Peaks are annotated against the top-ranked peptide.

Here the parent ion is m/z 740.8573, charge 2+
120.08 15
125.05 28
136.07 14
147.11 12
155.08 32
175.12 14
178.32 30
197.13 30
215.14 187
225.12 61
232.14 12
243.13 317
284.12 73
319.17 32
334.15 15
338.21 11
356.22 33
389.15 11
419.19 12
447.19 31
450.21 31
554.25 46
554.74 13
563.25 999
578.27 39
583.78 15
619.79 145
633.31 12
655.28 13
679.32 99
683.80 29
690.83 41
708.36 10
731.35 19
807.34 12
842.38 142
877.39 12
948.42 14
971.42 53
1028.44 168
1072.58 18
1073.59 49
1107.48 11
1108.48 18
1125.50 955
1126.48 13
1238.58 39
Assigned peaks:
m/z 563.25: y10++
m/z 1125.50: y10+
m/z 243.13: b2+
m/z 215.14: a2+
m/z 1028.44: y9+
m/z 619.79: y11++
m/z 842.38: y7+
m/z 679.32: y6+
m/z 284.12: internal PGE
m/z 225.12: b2-H2O+
m/z 971.42: y8+
m/z 554.25: y10-H2O++
m/z 578.27: y5+
m/z 1238.58: y11+
m/z 356.22: b3+
m/z 319.17: y3+
m/z 155.08: internal PG
m/z 447.19: internal PGEY
m/z 450.21: y4+
m/z 1108.48: y10-NH3+
m/z 175.12: y1+
m/z 136.07: imm. Y
m/z 554.74: y10-NH3++
m/z 232.14: y2+
m/z 1107.48: y10-H2O+
m/z 338.21: b3-H2O+
Leading candidate: ELLPGEYTQMSGR (99%)
PTMs: none | Calculated mass: 1479.7028 Da | Precursor neutral mass: 1479.700 Da | Order taken from the database: E1-L2

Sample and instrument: The study covers Yarrowia lipolytica and Rhodotorula toruloides. Experimental condition: strain: IFO0880; material: cells; method: label-free data-dependent acquisition, Orbitrap Fusion Lumos. Protease: trypsin. Fragmented using HCD.